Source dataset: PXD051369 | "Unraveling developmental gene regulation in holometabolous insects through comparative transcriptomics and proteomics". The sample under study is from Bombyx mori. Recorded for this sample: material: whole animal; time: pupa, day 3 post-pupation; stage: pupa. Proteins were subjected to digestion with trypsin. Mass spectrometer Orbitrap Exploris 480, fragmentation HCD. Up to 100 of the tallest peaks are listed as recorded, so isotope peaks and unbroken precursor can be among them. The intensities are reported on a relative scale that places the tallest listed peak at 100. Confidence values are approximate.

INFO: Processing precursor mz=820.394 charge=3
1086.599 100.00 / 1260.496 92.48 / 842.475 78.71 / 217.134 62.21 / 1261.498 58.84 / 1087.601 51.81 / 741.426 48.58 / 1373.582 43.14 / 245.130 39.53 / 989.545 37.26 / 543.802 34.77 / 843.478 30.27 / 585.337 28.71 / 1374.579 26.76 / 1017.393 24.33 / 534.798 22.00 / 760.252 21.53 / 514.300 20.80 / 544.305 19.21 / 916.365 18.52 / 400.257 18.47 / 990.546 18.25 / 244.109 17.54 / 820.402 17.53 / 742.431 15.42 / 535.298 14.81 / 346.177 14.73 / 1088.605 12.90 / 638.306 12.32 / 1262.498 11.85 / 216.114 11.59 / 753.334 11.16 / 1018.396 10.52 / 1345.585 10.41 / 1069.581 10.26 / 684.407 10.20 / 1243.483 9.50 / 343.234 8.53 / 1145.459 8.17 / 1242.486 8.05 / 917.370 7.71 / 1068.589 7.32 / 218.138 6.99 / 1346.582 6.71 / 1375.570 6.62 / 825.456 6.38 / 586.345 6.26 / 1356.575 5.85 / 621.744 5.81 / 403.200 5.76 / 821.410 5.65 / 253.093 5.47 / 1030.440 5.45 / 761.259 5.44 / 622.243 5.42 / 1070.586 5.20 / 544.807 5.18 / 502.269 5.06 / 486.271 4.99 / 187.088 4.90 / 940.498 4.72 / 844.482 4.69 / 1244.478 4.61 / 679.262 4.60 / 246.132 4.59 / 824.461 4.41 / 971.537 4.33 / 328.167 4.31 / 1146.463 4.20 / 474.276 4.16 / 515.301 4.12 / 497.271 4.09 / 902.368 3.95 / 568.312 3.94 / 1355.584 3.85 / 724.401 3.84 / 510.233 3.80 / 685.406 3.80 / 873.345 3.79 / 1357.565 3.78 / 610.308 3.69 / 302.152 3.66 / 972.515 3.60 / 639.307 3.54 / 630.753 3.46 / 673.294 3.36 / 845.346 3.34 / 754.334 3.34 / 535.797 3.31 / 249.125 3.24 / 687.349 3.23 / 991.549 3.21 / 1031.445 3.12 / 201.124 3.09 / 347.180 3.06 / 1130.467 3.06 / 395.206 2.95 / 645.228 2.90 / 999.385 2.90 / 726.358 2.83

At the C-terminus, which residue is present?
It is lysine (K).

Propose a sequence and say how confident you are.
GWTGVHDYNDDIPFTGVANGPVK
Chance of being right: 99%

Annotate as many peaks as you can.
343.234 -> y3+; 400.257 -> y4+; 514.300 -> y5+; 585.337 -> y6+; 684.407 -> y7+; 741.426 -> y8+; 842.475 -> y9+; 989.545 -> y10+; 1086.599 -> y11+; 543.802 -> y11++; 244.109 -> b2+; 638.306 -> b6+; 753.334 -> b7+; 1030.440 -> b9+; 1145.459 -> b10+; 1260.496 -> b11+; 630.753 -> b11++; 1373.582 -> b12+; 497.271 -> y5-NH3+; 568.312 -> y6-NH3+; 724.401 -> y8-NH3+; 824.461 -> y9-H2O+; 825.456 -> y9-NH3+; 971.537 -> y10-H2O+; 972.515 -> y10-NH3+; 486.271 -> y10-H2O++; 1068.589 -> y11-H2O+; 534.798 -> y11-H2O++; 1242.486 -> b11-H2O+; 621.744 -> b11-H2O++; 216.114 -> a2+; 610.308 -> a6+; 1345.585 -> a12+; 217.134 -> internal PF-CO; 245.130 -> internal PF; 249.125 -> internal FT; 253.093 -> internal HD; 328.167 -> internal PFT-H2O; 346.177 -> internal PFT; 395.206 -> internal TGVH; 403.200 -> internal PFTG; 502.269 -> internal PFTGV; 218.138 -> internal PF-CO isotope; 246.132 -> internal PF isotope; 347.180 -> internal PFT isotope; 515.301 -> y5+ isotope; 535.298 -> y11-H2O++ isotope; 535.797 -> y11-H2O++ 2nd isotope; 544.305 -> y11++ isotope; 544.807 -> y11++ 2nd isotope; 586.345 -> y6+ isotope; 622.243 -> b11-H2O++ isotope; 639.307 -> b6+ isotope; 685.406 -> y7+ isotope; 742.431 -> y8+ isotope; 754.334 -> b7+ isotope; 843.478 -> y9+ isotope; 844.482 -> y9+ 2nd isotope; 990.546 -> y10+ isotope; 991.549 -> y10+ 2nd isotope; 1031.445 -> b9+ isotope; 1087.601 -> y11+ isotope; 1088.605 -> y11+ 2nd isotope; 1146.463 -> b10+ isotope; 1243.483 -> b11-H2O+ isotope; 1244.478 -> b11-H2O+ 2nd isotope; 1261.498 -> b11+ isotope; 1262.498 -> b11+ 2nd isotope; 1346.582 -> a12+ isotope; 1374.579 -> b12+ isotope